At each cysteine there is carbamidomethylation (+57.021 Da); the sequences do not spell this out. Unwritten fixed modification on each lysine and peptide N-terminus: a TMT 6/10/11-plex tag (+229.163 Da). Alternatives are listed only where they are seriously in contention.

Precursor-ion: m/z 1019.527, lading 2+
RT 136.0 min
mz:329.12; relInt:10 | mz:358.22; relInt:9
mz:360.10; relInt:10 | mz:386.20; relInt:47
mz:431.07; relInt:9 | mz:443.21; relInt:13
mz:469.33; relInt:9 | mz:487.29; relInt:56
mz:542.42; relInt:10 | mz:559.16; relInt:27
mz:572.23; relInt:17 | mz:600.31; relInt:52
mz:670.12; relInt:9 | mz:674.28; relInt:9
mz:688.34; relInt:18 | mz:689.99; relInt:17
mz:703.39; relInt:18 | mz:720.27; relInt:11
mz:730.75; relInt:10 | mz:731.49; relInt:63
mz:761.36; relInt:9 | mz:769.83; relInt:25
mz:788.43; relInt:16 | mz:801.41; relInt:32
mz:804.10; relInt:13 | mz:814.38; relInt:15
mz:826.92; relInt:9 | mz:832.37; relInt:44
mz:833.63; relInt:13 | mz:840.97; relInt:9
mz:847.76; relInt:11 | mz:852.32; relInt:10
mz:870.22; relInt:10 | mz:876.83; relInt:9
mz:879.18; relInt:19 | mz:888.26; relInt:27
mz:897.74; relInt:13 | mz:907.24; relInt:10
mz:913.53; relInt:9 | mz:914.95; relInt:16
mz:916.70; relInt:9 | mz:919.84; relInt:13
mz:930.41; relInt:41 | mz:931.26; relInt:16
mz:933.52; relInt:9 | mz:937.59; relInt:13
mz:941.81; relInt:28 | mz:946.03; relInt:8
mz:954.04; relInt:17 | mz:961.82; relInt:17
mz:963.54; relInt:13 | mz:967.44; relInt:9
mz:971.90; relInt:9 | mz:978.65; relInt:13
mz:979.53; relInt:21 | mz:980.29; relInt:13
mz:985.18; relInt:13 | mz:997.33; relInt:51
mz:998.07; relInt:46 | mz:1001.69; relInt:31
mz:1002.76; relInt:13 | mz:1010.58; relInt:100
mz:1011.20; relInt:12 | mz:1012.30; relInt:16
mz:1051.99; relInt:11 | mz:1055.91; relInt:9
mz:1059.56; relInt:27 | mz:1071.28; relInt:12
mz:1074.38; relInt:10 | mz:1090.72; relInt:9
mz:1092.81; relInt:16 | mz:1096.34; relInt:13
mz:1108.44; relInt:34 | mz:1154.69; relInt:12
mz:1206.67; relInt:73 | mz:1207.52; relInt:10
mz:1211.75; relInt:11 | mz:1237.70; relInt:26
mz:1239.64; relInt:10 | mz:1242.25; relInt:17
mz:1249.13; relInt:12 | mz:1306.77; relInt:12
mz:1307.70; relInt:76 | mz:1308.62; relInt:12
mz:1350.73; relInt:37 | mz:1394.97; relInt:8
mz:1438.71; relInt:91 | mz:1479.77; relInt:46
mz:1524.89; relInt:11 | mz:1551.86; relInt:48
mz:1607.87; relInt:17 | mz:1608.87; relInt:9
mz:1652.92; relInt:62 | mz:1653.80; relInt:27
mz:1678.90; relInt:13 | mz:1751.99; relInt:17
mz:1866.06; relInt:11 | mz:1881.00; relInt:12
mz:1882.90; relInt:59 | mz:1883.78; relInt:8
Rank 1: GVTLMTFEELEQAGAGR, probability 0.99
Modified residues: only the fixed ones | Calculated monoisotopic mass: 2037.0404 Da | Bonds covered: 13 of 16 | Source protein: Long chain acyl-CoA synthetase 7 (PAPYR_3713, A0ABQ8ULD1) | Taxon: Paratrimastix pyriformis | Neutral mass: 2037.039 Da | Order taken from the database: G14-R17
Identified fragments: parent-H2O 2+ at 1010.58, y_13 at 1438.71, y_12 at 1307.70, y_11 at 1206.67, b_5 at 731.49, y_15 at 1652.92, b_3 at 487.29, b_4 at 600.31, y_14 at 1551.86, b_2 at 386.20, b_11 at 1479.77, b_6 at 832.37, y_9 at 930.41, b_10 at 1350.73, b_8 at 1108.44, y_8 at 801.41, y_6 at 559.16, y_10 at 1059.56, y_15 iso1 at 1653.80, b_9 at 1237.70, b_7 at 979.53, y_7 at 688.34, a_5 at 703.39, b_12 at 1607.87, y_16 at 1751.99, y_9 iso1 at 931.26, b_6-H2O at 814.38, b_13 at 1678.90, y_12 iso1 at 1308.62, y_11 iso1 at 1207.52, y_4 at 360.10, y_5 at 431.07, b_3-H2O at 469.33, b_12 iso1 at 1608.87, b_8-H2O at 1090.72, y_15 2+ at 826.92, a_2 at 358.22

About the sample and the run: Source organism: Paratrimastix pyriformis. The protein sample was treated with trypsin for digestion. Mass spectrometer: Orbitrap Fusion. Fragmentation method: CID. Expect fragment mass errors of up to 0.5 m/z.